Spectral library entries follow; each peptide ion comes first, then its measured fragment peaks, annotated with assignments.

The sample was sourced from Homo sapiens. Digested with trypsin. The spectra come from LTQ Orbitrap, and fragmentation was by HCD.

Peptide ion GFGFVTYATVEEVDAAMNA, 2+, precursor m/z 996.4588
120.080|0.137 Imm-F
133.060|0.156
159.091|0.273
170.044|0.100
187.071|0.278 y2-NH3
204.098|0.524 y2
212.103|0.169
230.114|0.100
246.090|0.196
257.124|0.178
258.109|0.136 internal-DAA
262.119|0.136 b3
269.259|0.348
275.135|0.104
318.112|0.170 y3-NH3
322.151|0.119
323.135|0.201
335.138|0.185 y3
340.161|0.445
358.168|0.164
381.192|0.153 a4
409.188|0.141 b4
453.247|0.131
473.189|0.101 internal-EEVD
480.261|0.124 a5
508.255|0.220 b5
567.295|0.291
571.327|0.136
591.296|0.113 b6-H2O
609.303|0.164 b6
615.264|0.095
623.837|0.188
655.287|0.110
673.304|0.116 y7-H2O
726.337|0.094
734.390|0.390
744.349|0.194
745.367|0.102
751.895|0.111
752.396|0.151
754.359|0.170 b7-H2O
772.369|0.163 b7
784.903|0.139
793.413|0.525
793.914|0.575
797.375|0.093
802.418|0.380
815.395|0.104
825.393|0.146 b8-H2O
833.459|0.660
843.404|0.159 b8
907.406|0.092
926.440|0.144 b9-H2O
947.502|0.955
1008.462|0.118
1025.507|0.219 b10-H2O
1043.517|0.128 b10
1105.581|0.170
1117.587|0.127
1133.580|1.000
1229.638|0.115
1246.665|0.760
1301.608|0.209 b12
1374.718|0.213
Assignment confidence: high

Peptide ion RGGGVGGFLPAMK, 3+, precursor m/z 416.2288
110.071|0.111
120.072|0.060
120.080|0.854 Imm-F
127.086|0.053
129.102|0.207 y1-H2O
130.086|0.063 y1-NH3
136.075|0.109
143.118|0.065
147.113|0.146 y1
169.097|0.260 internal-PA
173.128|0.103
175.119|0.144
177.102|0.122
185.165|0.045
199.180|0.088
200.127|0.071
207.113|0.049
219.150|0.075
223.626|0.082 y4++
233.164|0.097 internal-FL-CO
242.636|0.060 b6++
244.166|0.053
260.144|0.046 y2-H2O
260.196|0.075
261.159|0.062 internal-FL
262.118|0.060 internal-GGF
278.154|0.214 y2
300.137|0.131 internal-PAM
300.177|0.098 a4
322.188|0.044
328.173|0.449 b4
344.180|0.049
345.975|0.053
349.190|0.147 y3
373.280|0.051
382.219|0.048
394.972|0.048
398.145|0.052
399.246|0.313 a5
400.237|0.065
413.218|0.045
427.241|0.250 b5
428.239|0.061
446.243|1.000 y4
446.308|0.064
456.264|0.070
484.263|0.156 b6
485.275|0.074
513.291|0.107 a7
531.316|0.049
531.849|0.070
541.285|0.533 b7
559.328|0.210 y5
560.324|0.049
566.364|0.076
616.326|0.064
620.372|0.096
630.409|0.055
660.356|0.461 a8
688.354|0.355 b8
734.361|0.105
763.418|0.053 y7
773.441|0.081
820.442|0.080 y8
Assignment confidence: high